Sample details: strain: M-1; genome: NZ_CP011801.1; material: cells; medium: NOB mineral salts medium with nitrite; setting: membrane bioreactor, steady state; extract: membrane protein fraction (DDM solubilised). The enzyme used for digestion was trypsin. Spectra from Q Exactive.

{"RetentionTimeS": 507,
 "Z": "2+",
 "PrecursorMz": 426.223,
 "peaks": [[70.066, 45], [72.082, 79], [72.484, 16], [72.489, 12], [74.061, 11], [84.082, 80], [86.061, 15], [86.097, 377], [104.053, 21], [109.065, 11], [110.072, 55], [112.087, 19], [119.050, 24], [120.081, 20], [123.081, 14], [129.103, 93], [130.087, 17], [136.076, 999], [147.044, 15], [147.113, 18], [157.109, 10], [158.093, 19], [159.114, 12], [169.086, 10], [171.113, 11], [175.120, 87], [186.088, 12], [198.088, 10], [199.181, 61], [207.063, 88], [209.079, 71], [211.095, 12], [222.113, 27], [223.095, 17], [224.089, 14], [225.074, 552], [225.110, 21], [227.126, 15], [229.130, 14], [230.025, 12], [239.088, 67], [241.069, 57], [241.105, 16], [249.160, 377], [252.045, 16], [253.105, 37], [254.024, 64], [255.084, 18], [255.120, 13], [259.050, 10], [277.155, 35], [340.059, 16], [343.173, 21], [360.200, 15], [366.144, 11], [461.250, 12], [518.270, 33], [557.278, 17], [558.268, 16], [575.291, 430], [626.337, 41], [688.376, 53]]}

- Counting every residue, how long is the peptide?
  It has 8 residues.

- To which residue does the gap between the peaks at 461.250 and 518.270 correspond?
  The separation is 57.020, consistent with glycine (G) at residue mass 57.021.

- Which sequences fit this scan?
  1) YLGGTNAR [99%]

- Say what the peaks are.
  y1 = 175.120, y3 = 360.200, y4 = 461.250, y5 = 518.270, y6 = 575.291, y7 = 688.376, b2 = 277.155, y1-H2O = 157.109, y1-NH3 = 158.093, y2-NH3 = 229.130, y3-NH3 = 343.173, y6-H2O = 557.278, y6-NH3 = 558.268, a2 = 249.160, internal-LG = 171.113, internal-NA = 186.088, immonium T = 74.061, immonium L/I = 86.097, immonium R-NH3 = 112.087, immonium Y = 136.076

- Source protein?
  Enolase (eno, A0A0K2GFS9), residues 133 to 140.

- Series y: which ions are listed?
  y1, y3, y4, y5, y6 and y7.